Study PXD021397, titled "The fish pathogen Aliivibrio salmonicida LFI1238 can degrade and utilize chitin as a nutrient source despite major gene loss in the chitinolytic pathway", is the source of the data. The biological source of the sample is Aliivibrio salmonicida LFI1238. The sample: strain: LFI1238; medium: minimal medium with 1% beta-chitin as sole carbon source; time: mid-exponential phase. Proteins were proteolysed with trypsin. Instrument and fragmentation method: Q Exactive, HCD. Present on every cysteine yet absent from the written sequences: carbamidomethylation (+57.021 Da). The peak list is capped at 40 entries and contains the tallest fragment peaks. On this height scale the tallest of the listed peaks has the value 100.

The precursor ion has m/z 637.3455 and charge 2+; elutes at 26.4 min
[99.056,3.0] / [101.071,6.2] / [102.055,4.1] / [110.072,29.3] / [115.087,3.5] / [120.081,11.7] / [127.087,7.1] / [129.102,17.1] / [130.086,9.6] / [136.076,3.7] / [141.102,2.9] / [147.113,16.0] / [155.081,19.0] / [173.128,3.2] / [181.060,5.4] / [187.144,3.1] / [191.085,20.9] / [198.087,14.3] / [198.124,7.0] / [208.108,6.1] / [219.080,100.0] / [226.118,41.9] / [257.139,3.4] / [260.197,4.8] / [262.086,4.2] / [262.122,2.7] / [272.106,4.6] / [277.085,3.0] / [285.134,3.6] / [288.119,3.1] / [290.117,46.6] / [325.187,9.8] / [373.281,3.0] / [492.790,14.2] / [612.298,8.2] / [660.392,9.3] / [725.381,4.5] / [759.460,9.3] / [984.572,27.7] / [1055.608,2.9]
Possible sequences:
1) M[Oxidation]AAPQVSAEILK (0.99)
Modifications: oxidation on M1
Monoisotopic mass: 1272.6748 Da
Intensity explained: 76%
Cleavages seen: 7 of 11
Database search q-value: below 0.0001
From protein: Chaperone protein DnaK (dnaK, B6EKA1)
Location: 109-120
Organism: Aliivibrio salmonicida
Precursor neutral mass: 1272.676 Da
Residues whose order the peaks leave open: M1-A2, P4-Q5, S7-E9
Marked peaks:
101.071	Imm-Q
102.055	Imm-E
129.102	y1-H2O
130.086	y1-NH3
147.113	y1
155.081	b2-CH4SO
191.085	a2
219.080	b2
226.118	b3-CH4SO
260.197	y2
262.122	a3
272.106	b3-H2O
288.119	int(SAE)
290.117	b3
325.187	int(PQV)
373.281	y3
492.790	y9 2+
612.298	int(PQVSAE)
660.392	y6
759.460	y7
984.572	y9
1055.608	y10